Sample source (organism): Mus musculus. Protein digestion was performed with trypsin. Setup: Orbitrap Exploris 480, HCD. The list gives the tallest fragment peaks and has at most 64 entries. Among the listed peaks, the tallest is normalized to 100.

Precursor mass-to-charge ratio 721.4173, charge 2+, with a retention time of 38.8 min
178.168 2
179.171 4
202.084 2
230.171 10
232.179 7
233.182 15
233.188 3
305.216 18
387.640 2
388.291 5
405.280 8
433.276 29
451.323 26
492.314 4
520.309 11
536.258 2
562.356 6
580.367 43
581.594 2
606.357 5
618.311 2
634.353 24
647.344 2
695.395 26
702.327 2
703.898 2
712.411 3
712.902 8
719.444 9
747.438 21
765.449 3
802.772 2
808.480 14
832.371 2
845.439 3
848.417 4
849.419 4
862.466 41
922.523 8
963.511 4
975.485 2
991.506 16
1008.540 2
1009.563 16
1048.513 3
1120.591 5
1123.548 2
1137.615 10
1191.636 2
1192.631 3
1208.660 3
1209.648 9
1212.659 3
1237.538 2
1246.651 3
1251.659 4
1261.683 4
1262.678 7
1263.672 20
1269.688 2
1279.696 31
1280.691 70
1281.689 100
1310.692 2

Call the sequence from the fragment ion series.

Precursor m/z = 721.4173, charge = 2+, neutral mass = 1440.820 Da.

From the C-terminus, the y series, with water plus one proton (19.018) as its origin:
y1 451.323: +432.305 = K(+304.21)
y2 580.367: +129.044 = E
y3 695.395: +115.028 = D
y4 808.480: +113.085 = L/I
y5 922.523: +114.043 = N
y6 1009.563: +87.040 = S
Whole peptide (MH+) minus the last y ion: 432.26 = Q with the terminal +304.21

Start at 1.007 (a proton) and follow the b series from the N-terminus:
b1 433.276: +432.269 = Q with the terminal +304.21
b2 520.309: +87.033 = S
b3 634.353: +114.044 = N
b4 747.438: +113.085 = L/I
b5 862.466: +115.028 = D
b6 991.506: +129.040 = E
From: last b ion; to: whole peptide (MH+ - H2O); difference: 432.31 = K(+304.21)

The assignment is (+304.21)-QSNLDEK(+304.21), and calculation gives its mass as 1440.807 Da. The mass differences alone cannot distinguish L from I.

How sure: 99%
Annotated peaks:
202.084: int. SN
305.216: intact tag
405.280: a1
433.276: b1
451.323: y1
492.314: a2
520.309: b2
562.356: y2-H2O
580.367: y2
606.357: a3
634.353: b3
695.395: y3
712.411: prec-H2O 2+
712.902: prec-NH3 2+
719.444: a4
747.438: b4
808.480: y4
845.439: b5-NH3
862.466: b5
922.523: y5
963.511: a6
991.506: b6
1009.563: y6